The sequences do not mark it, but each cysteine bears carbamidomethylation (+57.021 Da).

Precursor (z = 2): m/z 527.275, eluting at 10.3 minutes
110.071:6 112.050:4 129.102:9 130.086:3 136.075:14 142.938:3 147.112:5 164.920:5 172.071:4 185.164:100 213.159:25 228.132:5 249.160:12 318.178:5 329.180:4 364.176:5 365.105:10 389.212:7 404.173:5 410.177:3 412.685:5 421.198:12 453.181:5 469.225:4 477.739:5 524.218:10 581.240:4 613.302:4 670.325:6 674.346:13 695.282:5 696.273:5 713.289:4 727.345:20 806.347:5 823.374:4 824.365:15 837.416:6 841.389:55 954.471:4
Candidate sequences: {"VINGGSHAGNK": 0.99}
Modified residues: none | Theoretical neutral mass: 1052.5363 Da | Backbone bonds with an ion: 8 of 10
Assigned peaks:
mz,ion
147.11,y1 +K
318.18,y3 +GN
389.21,y4 +A
613.30,y6 +SH
670.33,y7 +G
727.35,y8 +G
364.18,y8++
841.39,y9 +N
421.20,y9++
954.47,y10 +I
477.74,y10++
213.16,b2 +VI
129.10,y1-H2O
130.09,y1-NH3
823.37,y9-H2O
824.37,y9-NH3
412.69,y9-NH3++
469.23,y10-NH3++
185.16,a2
172.07,int(NG)
228.13,int(IN)
110.07,imm. H

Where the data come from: Sample organism: Homo sapiens. Sample details: run type: fraction series; strain: MHCC97H; material: cells; health: hepatocellular carcinoma; method: Q Exactive, data-dependent LC-MS/MS. Fragmented using HCD.